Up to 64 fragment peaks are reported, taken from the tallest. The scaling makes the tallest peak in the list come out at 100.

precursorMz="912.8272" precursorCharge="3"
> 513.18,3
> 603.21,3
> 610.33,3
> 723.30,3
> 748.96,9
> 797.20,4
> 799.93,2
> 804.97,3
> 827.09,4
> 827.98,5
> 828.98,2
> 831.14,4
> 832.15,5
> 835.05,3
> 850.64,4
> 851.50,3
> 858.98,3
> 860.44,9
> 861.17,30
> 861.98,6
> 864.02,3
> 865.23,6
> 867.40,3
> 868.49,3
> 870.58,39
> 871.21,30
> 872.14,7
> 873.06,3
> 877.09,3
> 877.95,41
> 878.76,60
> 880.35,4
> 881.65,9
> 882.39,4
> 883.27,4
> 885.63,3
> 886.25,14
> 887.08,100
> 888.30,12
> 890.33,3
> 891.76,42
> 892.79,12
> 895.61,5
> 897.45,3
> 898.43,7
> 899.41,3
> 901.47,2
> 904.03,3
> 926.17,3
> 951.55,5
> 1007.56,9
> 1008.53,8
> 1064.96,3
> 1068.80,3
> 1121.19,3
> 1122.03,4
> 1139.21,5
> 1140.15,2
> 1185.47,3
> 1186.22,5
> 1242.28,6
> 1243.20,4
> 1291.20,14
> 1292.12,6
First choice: (+57.02)-VPIENIISSYRPGTLLWHVSNQR
Estimated probability: 35%
Precursor neutral mass: 2735.460 Da
Ion assignments: 603.21 -> y5, 610.33 -> b5, 861.17 -> y22+++, 864.02 -> y14++, 1007.56 -> y17++, 1121.19 -> y19++, 1242.28 -> y21++

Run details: For digestion, trypsin was used. Fragmented using CID. MS2 resolution: low (0.5 m/z tolerance).